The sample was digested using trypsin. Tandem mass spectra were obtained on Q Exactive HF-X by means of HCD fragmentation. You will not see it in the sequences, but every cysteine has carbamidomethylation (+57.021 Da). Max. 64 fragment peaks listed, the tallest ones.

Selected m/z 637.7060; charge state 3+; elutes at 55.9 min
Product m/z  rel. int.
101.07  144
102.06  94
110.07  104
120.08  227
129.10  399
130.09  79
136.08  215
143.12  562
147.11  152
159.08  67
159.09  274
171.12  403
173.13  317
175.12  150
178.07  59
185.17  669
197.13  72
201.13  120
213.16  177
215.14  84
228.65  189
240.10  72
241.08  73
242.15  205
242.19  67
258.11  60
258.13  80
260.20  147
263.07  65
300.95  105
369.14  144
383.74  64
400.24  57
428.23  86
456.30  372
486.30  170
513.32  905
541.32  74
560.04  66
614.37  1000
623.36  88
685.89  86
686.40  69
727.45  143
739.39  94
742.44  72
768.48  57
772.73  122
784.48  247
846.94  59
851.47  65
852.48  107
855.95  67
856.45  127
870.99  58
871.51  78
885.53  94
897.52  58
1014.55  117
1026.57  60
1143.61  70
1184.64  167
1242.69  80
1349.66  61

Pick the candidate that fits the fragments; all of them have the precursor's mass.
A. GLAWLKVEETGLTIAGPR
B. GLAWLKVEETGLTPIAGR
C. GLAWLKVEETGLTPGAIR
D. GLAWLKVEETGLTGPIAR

GLAWLKVEETGLTGPIAR, candidate D. b and y ion matches: 20 for A, 20 for B, 20 for C and 22 for D.

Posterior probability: 0.99
Assignments:
614.37 → y6
513.32 → y5
143.12 → a2
171.12 → b2
456.30 → y4
159.09 → imm W
784.48 → y8
242.15 → b3
228.65 → y4^2
1184.64 → b11
175.12 → y1
727.45 → y7
1014.55 → y10
102.06 → imm E
885.53 → y9
685.89 → y13^2
428.23 → b4
215.14 → int LT
1242.69 → y12
258.13 → int AW
541.32 → b5
742.44 → y14^2
197.13 → int LT-H2O
1143.61 → y11
242.19 → int LK
159.08 → int TG
383.74 → y8-H2O^2
1026.57 → b9
870.99 → y16^2
897.52 → b8
768.48 → b7
400.24 → a4